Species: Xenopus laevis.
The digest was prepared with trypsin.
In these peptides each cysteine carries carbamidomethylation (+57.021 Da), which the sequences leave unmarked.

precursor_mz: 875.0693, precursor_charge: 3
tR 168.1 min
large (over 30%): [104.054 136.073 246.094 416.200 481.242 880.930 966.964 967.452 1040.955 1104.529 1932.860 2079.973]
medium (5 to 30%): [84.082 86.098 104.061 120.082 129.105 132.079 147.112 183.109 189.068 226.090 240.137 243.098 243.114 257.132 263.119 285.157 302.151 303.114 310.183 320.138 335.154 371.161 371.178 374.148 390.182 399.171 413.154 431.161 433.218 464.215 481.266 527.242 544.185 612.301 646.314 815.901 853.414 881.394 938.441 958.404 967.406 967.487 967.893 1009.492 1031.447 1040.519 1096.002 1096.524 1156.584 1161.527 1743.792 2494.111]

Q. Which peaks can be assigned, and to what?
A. y_1 (147.112); y_2 (310.183); y_4 (481.242); y_5 (612.301); y_7 (853.414); y_8 (1009.492); y_9 (1156.584); y_14^2+ (880.930); y_15^2+ (938.441); y_16 (1932.860); y_16^2+ (966.964); y_17 (2079.973); y_18^2+ (1104.529); y_19^2+ (1161.527); b_3 (302.151); b_4 (416.200); y_1-H2O (129.105); y_4-NH3 (464.215); y_14-NH3 (1743.792); y_16-NH3^2+ (958.404); y_17-H2O^2+ (1031.447); y_18-NH3^2+ (1096.002); b_4-NH3 (399.171); b_5-NH3 (527.242); internal GM (189.068); internal NQ (243.114); internal MN (246.094); internal GMN (303.114); internal MNQ (374.148); internal NQF (390.182); internal EFR (433.218); imm(K-NH3) (84.082); imm(L/I) (86.098); imm(M) (104.054); imm(F) (120.082); imm(Y) (136.073); y_16^2+ isotope (967.452)

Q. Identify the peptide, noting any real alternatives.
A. LGMNQFGDMTNEEFRQLMNGYK (confidence 0.99)

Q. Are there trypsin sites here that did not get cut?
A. The enzyme failed to cut after R15, giving a count of 1.

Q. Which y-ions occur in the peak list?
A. y1, y2, y4, y5, y7, y8, y9, y14, y15, y16, y17, y18 and y19.

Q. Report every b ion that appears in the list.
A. b3 and b4.